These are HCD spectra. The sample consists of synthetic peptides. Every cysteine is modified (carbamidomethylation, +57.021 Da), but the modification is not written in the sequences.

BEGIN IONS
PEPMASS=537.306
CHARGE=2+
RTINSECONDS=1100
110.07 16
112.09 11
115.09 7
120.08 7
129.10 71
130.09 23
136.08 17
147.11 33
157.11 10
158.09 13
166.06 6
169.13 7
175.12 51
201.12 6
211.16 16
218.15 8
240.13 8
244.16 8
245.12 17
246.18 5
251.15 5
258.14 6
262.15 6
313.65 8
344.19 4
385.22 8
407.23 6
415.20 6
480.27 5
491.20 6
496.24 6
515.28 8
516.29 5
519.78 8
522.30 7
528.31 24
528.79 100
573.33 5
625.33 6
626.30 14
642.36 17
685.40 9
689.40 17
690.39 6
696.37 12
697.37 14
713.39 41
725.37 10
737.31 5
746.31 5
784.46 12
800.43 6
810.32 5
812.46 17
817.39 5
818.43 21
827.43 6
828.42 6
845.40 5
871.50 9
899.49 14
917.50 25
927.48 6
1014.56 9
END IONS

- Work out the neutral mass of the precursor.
  1072.597 Da; that is (m/z − 1.00728) times 2.

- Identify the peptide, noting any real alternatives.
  {"RVEGSLAVSR": "99%"}

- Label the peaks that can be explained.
  175.12 → y1
262.15 → y2
689.40 → y7
818.43 → y8
917.50 → y9
385.22 → b3
642.36 → b6
713.39 → b7
812.46 → b8
899.49 → b9
157.11 → y1-H2O
158.09 → y1-NH3
245.12 → y2-NH3
344.19 → y3-NH3
800.43 → y8-H2O
625.33 → b6-NH3
696.37 → b7-NH3
685.40 → a7
784.46 → a8
871.50 → a9
528.31 → precursor-H2O^2+
528.79 → precursor-NH3^2+
201.12 → SL internal
240.13 → GSL-H2O internal
258.14 → GSL internal
112.09 → immonium R-NH3

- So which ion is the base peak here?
  m/z 528.79, ion precursor-NH3^2+, the whole peptide after loss of ammonia.

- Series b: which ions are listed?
  b3, b6, b7, b8 and b9.

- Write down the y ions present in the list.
  y1, y2, y7, y8 and y9.

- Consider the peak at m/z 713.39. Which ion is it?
  The peak at m/z 713.39 belongs to b7, i.e. the first 7 residues (RVEGSLA), charge 1+.